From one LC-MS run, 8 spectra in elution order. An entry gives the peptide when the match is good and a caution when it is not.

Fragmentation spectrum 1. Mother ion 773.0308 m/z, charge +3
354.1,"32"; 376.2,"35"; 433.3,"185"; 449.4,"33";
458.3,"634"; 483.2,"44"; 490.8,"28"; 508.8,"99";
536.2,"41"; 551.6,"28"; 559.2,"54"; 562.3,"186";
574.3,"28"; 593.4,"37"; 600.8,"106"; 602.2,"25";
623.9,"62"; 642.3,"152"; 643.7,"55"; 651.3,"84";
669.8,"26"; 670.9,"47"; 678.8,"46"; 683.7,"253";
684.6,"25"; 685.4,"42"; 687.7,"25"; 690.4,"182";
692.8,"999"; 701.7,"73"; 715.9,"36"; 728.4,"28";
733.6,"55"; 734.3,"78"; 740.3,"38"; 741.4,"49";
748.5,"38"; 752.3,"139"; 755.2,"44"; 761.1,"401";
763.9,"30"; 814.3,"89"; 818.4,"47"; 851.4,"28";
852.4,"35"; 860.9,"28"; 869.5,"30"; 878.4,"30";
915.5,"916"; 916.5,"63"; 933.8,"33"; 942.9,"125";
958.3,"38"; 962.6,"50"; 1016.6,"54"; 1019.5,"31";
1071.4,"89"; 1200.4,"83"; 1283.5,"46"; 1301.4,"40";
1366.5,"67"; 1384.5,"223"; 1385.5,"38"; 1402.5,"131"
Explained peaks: 376.2 y1, 433.3 y2, 562.3 y3, 690.4 y4, 818.4 y6, 915.5 y7, 458.3 y7^2, 1016.6 y8, 508.8 y8^2, 559.2 y9^2, 623.9 y10^2, 958.3 b6, 1071.4 b7, 1200.4 b8, 600.8 b8^2, 1301.4 b9, 651.3 b9^2, 1402.5 b10, 814.3 b13^2, 878.4 b14^2, 942.9 b15^2, 551.6 b8-98^2, 1283.5 b9-18, 602.2 b9-98^2, 642.3 b9-18^2, 1384.5 b10-18, 692.8 b10-18^2, 741.4 b11-18^2, 933.8 b15-18^2
Best candidate: [+229.1629]-SAS[+79.9663]QDC[+57.0215]IETTPGAQEGK[+229.1629] [0.65] or [+229.1629]-S[+79.9663]ASQDC[+57.0215]IETTPGAQEGK[+229.1629] [0.25]
Localization is not certain.
Protein: Amyloid-beta A4 precursor protein-binding family A member 2 (APBA2, Q99767)
Species: Homo sapiens

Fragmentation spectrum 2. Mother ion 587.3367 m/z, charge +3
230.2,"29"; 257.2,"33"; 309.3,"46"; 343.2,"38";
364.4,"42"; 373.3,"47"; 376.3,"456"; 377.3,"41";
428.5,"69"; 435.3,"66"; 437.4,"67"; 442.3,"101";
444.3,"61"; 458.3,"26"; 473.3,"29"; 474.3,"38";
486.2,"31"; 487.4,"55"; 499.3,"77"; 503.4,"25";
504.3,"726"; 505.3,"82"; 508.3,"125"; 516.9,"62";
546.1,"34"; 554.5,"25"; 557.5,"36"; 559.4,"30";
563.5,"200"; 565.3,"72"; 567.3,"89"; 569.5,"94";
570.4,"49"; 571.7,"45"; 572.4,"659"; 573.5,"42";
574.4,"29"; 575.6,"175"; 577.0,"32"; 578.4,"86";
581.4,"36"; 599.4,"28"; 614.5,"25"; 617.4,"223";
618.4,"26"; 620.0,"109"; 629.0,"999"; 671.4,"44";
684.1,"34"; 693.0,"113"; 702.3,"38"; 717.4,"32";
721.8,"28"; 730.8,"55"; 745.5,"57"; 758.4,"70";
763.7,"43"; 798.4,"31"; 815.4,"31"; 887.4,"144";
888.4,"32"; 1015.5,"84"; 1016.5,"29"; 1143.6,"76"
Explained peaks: 376.3 y1, 504.3 y2, 617.4 y3, 745.5 y4, 343.2 b1, 442.3 b2, 499.3 b3, 671.4 b5, 758.4 b6, 887.4 b7, 444.3 b7^2, 1015.5 b8, 508.3 b8^2, 1143.6 b9, 572.4 b9^2, 629.0 b10^2, 693.0 b11^2, 487.4 y2-17, 599.4 y3-18, 563.5 b9-18^2, 620.0 b10-18^2, 377.3 y1 13C, 505.3 y2 13C, 618.4 y3 13C, 888.4 b7 13C, 1016.5 b8 13C
Best candidate: [+229.1629]-IVGN[+0.9840]GSEQQLQK[+229.1629] [0.98]
Mods: a TMT 6/10/11-plex tag on the N-terminus, deamidation on N4 and a TMT 6/10/11-plex tag on K12
Elemental formula: C70[13C]8H132N18[15N]2O25
Protein: Rab GTPase-activating protein 1 (RABGAP1, Q9Y3P9)
Species: Homo sapiens

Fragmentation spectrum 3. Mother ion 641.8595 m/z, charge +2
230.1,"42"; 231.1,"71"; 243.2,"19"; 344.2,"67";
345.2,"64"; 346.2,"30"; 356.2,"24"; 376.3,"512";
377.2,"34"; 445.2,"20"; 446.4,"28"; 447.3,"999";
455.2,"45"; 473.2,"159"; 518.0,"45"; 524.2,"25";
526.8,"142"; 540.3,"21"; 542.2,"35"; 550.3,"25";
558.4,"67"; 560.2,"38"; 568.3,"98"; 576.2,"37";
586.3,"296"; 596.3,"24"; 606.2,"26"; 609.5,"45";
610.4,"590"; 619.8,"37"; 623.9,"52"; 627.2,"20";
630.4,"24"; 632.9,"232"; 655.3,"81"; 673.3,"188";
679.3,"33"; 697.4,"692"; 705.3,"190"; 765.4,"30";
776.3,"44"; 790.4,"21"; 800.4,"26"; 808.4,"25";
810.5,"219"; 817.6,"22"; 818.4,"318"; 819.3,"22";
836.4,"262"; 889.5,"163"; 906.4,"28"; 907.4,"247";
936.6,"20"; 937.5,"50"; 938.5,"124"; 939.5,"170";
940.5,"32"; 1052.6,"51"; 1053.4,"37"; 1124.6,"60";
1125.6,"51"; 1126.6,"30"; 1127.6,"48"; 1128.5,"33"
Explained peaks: 376.3 y1, 447.3 y2, 610.4 y3, 697.4 y4, 810.5 y5, 939.5 y6, 1052.6 y7, 526.8 y7^2, 231.1 b2, 344.2 b3, 473.2 b4, 586.3 b5, 673.3 b6, 836.4 b7, 907.4 b8, 679.3 y4-18, 455.2 b4-18, 568.3 b5-18, 655.3 b6-18, 818.4 b7-18, 889.5 b8-18, 445.2 a4, 558.4 a5, 808.4 a7, 632.9 precursor-18^2, 377.2 y1 13C, 819.3 b7-18 13C, 940.5 y6 13C, 1053.4 y7 13C
Best candidate: TEIELSYAK[+229.1629] [0.99]
Mods: a TMT 6/10/11-plex tag on K9
Elemental formula: C55[13C]4H96N11[15N]O19
Protein: Formin-binding protein 1 (FNBP1, Q96RU3)
Species: Homo sapiens

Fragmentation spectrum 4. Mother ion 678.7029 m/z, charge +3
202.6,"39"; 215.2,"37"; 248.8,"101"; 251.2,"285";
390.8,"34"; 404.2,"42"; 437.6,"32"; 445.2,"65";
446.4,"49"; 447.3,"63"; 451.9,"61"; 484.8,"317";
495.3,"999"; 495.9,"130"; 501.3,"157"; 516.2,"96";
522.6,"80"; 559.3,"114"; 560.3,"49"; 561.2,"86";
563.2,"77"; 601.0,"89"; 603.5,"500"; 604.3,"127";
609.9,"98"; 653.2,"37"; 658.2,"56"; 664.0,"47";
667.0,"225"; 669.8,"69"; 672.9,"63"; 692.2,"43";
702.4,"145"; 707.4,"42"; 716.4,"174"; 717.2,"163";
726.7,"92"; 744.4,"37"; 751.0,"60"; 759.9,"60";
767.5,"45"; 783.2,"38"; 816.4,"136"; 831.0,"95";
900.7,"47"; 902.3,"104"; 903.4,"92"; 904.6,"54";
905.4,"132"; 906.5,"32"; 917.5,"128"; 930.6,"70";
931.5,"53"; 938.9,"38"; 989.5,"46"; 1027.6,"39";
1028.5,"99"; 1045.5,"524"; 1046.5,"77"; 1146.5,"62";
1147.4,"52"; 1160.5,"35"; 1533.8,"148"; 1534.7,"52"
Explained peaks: 445.2 y4, 516.2 y5, 603.5 y6, 702.4 y7, 816.4 y8, 917.5 y9, 1045.5 y10, 1160.5 y11, 1533.8 y14, 767.5 y14^2, 501.3 b2, 251.2 b2^2, 437.6 b5^2, 989.5 b6, 495.3 b6^2, 559.3 b7^2, 609.9 b8^2, 667.0 b9^2, 716.4 b10^2, 759.9 b11^2, 831.0 b13^2, 930.6 b15^2, 1027.6 y10-18, 1028.5 y10-17, 744.4 b4-17, 601.0 b8-18^2, 707.4 b10-18^2, 751.0 b11-18^2, 672.9 precursor-18^3, 1046.5 y10 13C, 1534.7 y14 13C
Best candidate: [+229.1629]-RN[+0.9840]FILDQTNVSAAAQR [0.99]
Mods: a TMT 6/10/11-plex tag on the N-terminus and deamidation on N2
Elemental formula: C84[13C]4H145N26[15N]O28
Protein: Heterogeneous nuclear ribonucleoprotein U (HNRNPU, Q00839)
Species: Homo sapiens

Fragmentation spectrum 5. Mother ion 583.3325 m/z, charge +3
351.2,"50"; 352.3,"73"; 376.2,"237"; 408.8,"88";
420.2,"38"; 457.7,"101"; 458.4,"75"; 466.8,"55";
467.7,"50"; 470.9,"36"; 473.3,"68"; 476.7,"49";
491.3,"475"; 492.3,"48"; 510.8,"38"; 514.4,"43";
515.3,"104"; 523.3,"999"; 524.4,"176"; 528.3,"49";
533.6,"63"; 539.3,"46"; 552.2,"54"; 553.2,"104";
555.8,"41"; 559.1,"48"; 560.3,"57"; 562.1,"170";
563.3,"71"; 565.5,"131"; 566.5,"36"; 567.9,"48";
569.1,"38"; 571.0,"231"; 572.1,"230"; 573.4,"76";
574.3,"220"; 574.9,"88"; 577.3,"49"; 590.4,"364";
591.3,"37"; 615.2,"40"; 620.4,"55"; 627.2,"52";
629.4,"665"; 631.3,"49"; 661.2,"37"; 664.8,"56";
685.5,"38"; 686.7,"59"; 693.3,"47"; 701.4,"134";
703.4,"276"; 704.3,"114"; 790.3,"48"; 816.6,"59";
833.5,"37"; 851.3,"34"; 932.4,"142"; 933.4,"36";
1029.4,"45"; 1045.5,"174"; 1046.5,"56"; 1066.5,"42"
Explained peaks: 376.2 y1, 491.3 y2, 590.4 y3, 703.4 y4, 816.6 y5, 631.3 b4, 833.5 b6, 932.4 b7, 1045.5 b8, 523.3 b8^2, 629.4 b10^2, 573.4 y3-17, 685.5 y4-18, 457.7 b7-18^2, 571.0 b9-18^2, 408.8 y5^2 or b6-17^2, 492.3 y2 13C, 591.3 y3 13C, 704.3 y4 13C, 933.4 b7 13C, 1046.5 b8 13C
Best candidate: [+229.1629]-DSAQN[+0.9840]SVIIVDK[+229.1629] [0.95]
Mods: a TMT 6/10/11-plex tag on the N-terminus, deamidation on N5 and a TMT 6/10/11-plex tag on K12
Elemental formula: C70[13C]8H132N16[15N]2O26
Protein: Transferrin receptor protein 1 (TFRC, P02786)
Species: Homo sapiens

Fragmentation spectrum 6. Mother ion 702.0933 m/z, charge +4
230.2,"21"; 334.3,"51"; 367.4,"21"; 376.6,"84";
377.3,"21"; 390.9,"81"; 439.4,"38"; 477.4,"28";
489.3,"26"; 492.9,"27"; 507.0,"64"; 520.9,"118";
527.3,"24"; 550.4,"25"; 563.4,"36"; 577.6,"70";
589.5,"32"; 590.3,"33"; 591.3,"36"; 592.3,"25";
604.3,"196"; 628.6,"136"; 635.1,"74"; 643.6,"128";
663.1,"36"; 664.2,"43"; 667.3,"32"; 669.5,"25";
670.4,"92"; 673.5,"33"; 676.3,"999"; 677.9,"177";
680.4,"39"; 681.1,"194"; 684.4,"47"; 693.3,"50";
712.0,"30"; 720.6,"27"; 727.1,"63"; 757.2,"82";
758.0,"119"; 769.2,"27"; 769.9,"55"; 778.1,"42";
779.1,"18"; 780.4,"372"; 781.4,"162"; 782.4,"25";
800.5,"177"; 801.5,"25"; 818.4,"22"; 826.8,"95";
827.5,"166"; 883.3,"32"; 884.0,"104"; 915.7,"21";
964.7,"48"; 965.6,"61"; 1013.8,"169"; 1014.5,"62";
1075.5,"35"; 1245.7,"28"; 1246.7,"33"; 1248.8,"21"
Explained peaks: 376.6 y1, 550.4 y3, 800.5 y5, 492.9 y7^2, 628.6 y10^2, 712.0 y11^2, 826.8 y13^2, 1013.8 y16^2, 676.3 y16^3, 367.4 b1, 667.3 b4, 334.3 b4^2, 780.4 b5, 390.9 b5^2, 439.4 b6^2, 520.9 b7^2, 663.1 y11-98^2, 720.6 y12-98^2, 477.4 b2-18, 727.1 b11-98^2, 643.6 y16-98^3 or y15^3, 677.9 precursor-98^4, 781.4 b5 13C, 801.5 y5 13C
Best candidate: [+229.1629]-HQDGLPYIDDS[+79.9663]PSSSPHLSSK[+229.1629] [0.55] or [+229.1629]-HQDGLPYIDDSPSSS[+79.9663]PHLSSK[+229.1629] [0.25] or [+229.1629]-HQDGLPYIDDSPSS[+79.9663]SPHLSSK[+229.1629] [0.15]
Localization is not certain.
Protein: Breakpoint cluster region protein (BCR, P11274)
Species: Homo sapiens

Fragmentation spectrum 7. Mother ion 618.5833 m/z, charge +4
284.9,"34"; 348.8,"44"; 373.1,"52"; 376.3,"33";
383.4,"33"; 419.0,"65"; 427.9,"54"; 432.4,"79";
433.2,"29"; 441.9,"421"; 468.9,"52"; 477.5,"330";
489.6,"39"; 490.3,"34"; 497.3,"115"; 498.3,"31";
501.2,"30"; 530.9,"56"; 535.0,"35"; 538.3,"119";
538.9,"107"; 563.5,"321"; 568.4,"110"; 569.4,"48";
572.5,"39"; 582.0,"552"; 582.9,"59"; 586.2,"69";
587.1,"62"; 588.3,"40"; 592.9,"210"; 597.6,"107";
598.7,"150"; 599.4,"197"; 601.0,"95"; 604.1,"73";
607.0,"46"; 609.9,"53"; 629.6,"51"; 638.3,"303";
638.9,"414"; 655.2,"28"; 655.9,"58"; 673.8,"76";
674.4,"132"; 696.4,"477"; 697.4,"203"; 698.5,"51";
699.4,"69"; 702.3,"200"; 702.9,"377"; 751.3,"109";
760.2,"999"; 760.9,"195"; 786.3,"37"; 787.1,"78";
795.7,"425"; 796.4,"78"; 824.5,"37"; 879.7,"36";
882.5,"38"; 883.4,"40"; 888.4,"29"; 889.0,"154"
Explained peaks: 538.3 y9^2, 582.0 y10^2, 638.3 y11^2, 702.3 y13^2, 760.2 y14^2, 795.7 y15^2, 592.9 y16^3, 497.3 b3, 568.4 b4, 696.4 b5, 882.5 b6, 477.5 b7^2, 563.5 b9^2, 598.7 b10^2, 498.3 b3 13C, 569.4 b4 13C, 697.4 b5 13C
Best candidate: [+229.1629]-GPIAQWADGAISPN[+0.9840]GHRPQLR [0.90]
Mods: a TMT 6/10/11-plex tag on the N-terminus and deamidation on N14
Elemental formula: C106[13C]4H172N33[15N]O31

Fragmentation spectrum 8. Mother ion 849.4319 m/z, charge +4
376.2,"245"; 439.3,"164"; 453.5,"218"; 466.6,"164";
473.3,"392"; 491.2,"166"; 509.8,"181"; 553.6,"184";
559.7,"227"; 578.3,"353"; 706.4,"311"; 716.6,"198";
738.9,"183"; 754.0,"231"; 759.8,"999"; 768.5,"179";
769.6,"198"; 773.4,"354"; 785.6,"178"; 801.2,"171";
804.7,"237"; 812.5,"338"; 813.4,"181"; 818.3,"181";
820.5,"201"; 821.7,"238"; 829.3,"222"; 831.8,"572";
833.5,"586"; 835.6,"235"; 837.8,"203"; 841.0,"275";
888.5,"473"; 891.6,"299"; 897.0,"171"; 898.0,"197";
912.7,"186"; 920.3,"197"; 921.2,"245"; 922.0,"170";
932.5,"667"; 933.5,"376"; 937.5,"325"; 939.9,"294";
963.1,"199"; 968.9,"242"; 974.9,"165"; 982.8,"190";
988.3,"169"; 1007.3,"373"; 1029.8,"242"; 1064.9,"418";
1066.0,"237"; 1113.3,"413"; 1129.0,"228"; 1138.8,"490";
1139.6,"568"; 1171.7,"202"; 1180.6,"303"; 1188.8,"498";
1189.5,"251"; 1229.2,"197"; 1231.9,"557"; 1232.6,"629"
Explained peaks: 376.2 y1, 491.2 y2, 578.3 y3, 706.4 y4, 932.5 y6, 1188.8 y17^2, 768.5 b5, 453.5 b6^2, 509.8 b7^2, 553.6 b8^2, 716.6 b10^2, 1029.8 b15^2, 1064.9 b16^2, 1138.8 b17^2, 1231.9 b18^2, 821.7 b18^3, 897.0 b20^3, 818.3 y5-17, 835.6 y5 or y12-17^2, 933.5 y6 13C
Best candidate: [+229.1629]-DLVPNHLSYYLYNHVAM[+15.9949]WPEQSDK[+229.1629] via the M+1 peak [0.99]
Mods: a TMT 6/10/11-plex tag on the N-terminus, oxidation on M17 and a TMT 6/10/11-plex tag on K24
Elemental formula: C150[13C]8H231N35[15N]2O44S
Protein: Leucine--tRNA ligase, cytoplasmic (LARS1, Q9P2J5)
Species: Homo sapiens

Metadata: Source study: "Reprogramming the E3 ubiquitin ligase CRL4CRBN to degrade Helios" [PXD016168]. Sample source (organism): Homo sapiens. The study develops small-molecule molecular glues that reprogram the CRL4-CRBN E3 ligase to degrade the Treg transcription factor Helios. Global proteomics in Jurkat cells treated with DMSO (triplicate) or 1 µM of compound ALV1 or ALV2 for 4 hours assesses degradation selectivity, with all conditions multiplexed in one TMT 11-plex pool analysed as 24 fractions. Recorded for this sample: run type: fraction series; strain: Jurkat; material: cells; health: T-cell acute lymphoblastic leukemia cell line; time: 4 hours; tmt channels: vehicle (DMSO) x3, ALV1 1 µM, ALV2 1 µM; fraction: 1. Digestion: trypsin. MS2 spectra: CID, acquired on Orbitrap Fusion Lumos. Fragment tolerance: 0.5 m/z.